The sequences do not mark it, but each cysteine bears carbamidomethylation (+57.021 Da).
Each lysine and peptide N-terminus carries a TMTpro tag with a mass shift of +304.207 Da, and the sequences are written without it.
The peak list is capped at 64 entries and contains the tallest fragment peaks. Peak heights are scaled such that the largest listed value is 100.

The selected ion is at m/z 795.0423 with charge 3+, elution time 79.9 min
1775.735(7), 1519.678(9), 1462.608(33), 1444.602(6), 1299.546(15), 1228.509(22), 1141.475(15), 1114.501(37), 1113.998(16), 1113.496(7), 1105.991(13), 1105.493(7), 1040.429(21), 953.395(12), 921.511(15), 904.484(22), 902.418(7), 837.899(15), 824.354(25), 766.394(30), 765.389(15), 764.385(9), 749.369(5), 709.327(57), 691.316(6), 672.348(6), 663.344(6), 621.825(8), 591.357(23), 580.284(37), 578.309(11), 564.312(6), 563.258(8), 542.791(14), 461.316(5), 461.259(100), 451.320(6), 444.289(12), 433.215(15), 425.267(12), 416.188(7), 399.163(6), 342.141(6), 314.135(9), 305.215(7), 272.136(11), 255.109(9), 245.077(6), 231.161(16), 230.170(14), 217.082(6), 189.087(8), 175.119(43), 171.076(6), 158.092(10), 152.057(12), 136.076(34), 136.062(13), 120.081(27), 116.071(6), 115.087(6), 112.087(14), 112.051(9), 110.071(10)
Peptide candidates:
1) RFPTDYASTSEDEFGSNR: almost certain, 99%
Molecular formula: C96[13C]7H152N26[15N]2O37 | Explained intensity: 72% | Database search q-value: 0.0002 | Protein: Centrosomal protein of 170 kDa (CEP170, Q5SW79) | Species: Homo sapiens | Observed mass: 2382.105 Da
Fragment annotation: 112.087: imm. R-NH3, 120.081: imm. F, 136.076: imm. Y, 158.092: y1-NH3+, 171.076: internal ST-H2O, 175.119: y1+, 189.087: internal ST, 217.082: internal TD, 231.161: b1++, 245.077: internal ED, 272.136: y2-NH3+, 305.215: intact tag, 314.135: internal PTD, 416.188: y4-NH3+, 433.215: y4+, 461.259: b5++, 461.316: b1+, 542.791: b6++, 563.258: y5-NH3+, 578.309: b7++, 580.284: y5+, 591.357: b2-NH3+, 621.825: b8++, 663.344: b9-H2O++, 672.348: b9++, 691.316: y6-H2O+, 709.327: y6+, 824.354: y7+, 837.899: b12++, 902.418: b13++, 904.484: b5-NH3+, 921.511: b5+, 953.395: y8+, 1040.429: y9+, 1141.475: y10+, 1228.509: y11+, 1299.546: y12+, 1444.602: y13-H2O+, 1462.608: y13+, 1775.735: y16+

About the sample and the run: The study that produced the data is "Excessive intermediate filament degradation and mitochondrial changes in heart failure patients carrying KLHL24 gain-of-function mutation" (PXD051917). The sample was taken from Homo sapiens. The digesting enzyme was trypsin. Acquisition details: instrument Orbitrap Exploris 480, fragmentation HCD.